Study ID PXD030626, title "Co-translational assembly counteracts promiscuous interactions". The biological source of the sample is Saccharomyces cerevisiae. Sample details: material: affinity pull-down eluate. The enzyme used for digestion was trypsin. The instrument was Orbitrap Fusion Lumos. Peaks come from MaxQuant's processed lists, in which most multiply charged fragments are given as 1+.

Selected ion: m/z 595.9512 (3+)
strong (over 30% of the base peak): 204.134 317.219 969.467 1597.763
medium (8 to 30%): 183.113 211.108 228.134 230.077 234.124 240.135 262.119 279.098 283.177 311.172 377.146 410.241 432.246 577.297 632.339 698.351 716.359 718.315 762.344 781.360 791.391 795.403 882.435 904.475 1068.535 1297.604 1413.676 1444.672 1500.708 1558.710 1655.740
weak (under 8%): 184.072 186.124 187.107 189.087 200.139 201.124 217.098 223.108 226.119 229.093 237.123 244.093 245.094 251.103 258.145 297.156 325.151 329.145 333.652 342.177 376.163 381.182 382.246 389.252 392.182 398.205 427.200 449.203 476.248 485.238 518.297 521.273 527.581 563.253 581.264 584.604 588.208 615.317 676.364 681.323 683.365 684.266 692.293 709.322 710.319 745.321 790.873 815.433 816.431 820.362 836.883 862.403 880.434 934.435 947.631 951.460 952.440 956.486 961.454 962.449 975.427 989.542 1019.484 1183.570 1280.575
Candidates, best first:
1. STPSSGNNHIDSLSVDR (confident)
Formula: C71H116N24O30
Monoisotopic mass: 1784.8289 Da
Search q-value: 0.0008
Source protein: Myosin-2 (MYO2, P19524)
Protein's organism: Saccharomyces cerevisiae
Fragment annotation: 476.248 = y4+, 676.364 = y6+ +SL, 791.391 = y7+ +D, 904.475 = y8+ +I, 521.273 = y9++ +H, 1413.676 = y13+, 1500.708 = y14+ +S, 1597.763 = y15+ +P, 189.087 = b2+ +ST, 790.873 = y15-NH3++, 258.145 = a3+